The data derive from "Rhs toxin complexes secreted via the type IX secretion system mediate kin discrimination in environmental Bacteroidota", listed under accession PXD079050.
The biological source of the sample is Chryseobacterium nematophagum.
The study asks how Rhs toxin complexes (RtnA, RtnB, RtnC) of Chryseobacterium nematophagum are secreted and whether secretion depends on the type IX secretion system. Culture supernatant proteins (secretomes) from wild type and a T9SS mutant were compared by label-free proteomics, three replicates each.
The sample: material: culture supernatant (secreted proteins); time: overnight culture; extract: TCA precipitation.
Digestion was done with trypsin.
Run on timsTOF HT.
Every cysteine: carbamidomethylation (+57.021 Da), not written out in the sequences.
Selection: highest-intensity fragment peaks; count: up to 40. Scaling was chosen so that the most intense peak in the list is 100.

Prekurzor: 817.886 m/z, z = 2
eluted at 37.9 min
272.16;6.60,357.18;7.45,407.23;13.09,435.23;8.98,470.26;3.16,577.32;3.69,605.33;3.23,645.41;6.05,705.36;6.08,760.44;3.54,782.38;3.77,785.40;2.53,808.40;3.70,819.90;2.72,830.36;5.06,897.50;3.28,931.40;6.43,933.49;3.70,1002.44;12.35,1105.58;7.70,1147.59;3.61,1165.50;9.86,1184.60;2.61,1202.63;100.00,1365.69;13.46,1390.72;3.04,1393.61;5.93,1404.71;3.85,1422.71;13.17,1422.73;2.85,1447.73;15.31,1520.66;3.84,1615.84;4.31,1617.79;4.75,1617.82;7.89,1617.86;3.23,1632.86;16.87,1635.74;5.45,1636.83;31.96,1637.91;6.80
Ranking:
* IQDLYATYM[Oxidation]NMQK	possible
* IQDLYATYMNM[Oxidation]QK	possible
Too few site-determining ions to place the modification firmly.
Neutral mass: 1633.757 Da
Annotated peaks (top candidate): {"b3+": 357.18, "b4+": 470.26, "y6+": 830.36, "y7+": 931.40, "y8+": 1002.44, "y9+": 1165.50, "y11+": 1393.61}